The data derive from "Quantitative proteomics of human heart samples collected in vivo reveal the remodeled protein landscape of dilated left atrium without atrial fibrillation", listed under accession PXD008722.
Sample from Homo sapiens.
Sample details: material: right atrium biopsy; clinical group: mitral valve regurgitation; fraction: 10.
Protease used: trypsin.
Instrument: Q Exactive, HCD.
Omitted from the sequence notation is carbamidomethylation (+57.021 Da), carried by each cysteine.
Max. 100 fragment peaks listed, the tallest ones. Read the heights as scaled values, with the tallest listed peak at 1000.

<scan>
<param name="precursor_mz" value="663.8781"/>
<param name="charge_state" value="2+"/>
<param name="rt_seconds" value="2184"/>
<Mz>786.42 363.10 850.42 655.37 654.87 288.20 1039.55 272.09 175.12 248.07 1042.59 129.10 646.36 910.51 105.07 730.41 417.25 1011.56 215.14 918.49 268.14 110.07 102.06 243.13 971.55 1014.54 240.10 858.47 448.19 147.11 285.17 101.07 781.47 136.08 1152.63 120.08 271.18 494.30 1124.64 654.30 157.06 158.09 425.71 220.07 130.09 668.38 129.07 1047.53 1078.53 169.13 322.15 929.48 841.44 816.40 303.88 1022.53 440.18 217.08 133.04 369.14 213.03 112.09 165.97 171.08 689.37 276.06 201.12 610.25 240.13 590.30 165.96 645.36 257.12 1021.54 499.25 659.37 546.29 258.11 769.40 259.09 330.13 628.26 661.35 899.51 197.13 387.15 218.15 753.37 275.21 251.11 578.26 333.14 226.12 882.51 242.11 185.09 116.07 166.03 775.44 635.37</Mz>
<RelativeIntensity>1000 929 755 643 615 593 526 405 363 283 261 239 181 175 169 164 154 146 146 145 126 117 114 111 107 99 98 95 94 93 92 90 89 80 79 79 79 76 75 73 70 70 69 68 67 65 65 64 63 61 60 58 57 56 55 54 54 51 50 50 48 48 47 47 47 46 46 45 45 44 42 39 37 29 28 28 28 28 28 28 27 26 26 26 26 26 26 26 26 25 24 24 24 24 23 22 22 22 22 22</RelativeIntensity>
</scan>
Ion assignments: 655.37: precursor-NH3++; 654.87: precursor-H2O++; 288.20: y2+; 1039.55: b9+; 175.12: y1+; 1042.59: y9+; 910.51: b8+; 730.41: y6+; 417.25: y3+; 1011.56: a9+; 268.14: b2-NH3+; 102.06: immonium E; 971.55: y8+; 858.47: y7+; 285.17: b2+; 101.07: a1+; 781.47: b7+; 1152.63: b10+; 271.18: y2-NH3+; 1124.64: a10+; 158.09: y1-NH3+; 668.38: b6+; 841.44: y7-NH3+; 1022.53: b9-NH3+; 112.09: immonium R-NH3; 1021.54: b9-H2O+; 659.37: y5+; 546.29: y4+; 882.51: a8+
ID: QRALQALEELR
Confidence: 99%
Calculated monoisotopic mass: 1325.7415 Da
Bond coverage: 9 of 10
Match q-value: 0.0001
Source protein: Plectin (PLEC, Q15149)
Protein positions: 1669-1679
Apparently also in the isolation window: LEQQVDDLEGSLEQEKK, 3+, precursor 663.33. Ions: 147.11: y1+; 243.13: b2+; 275.21: y2+; 499.25: b4+; 661.35: y5+; 918.49: y8+; 1047.53: y9+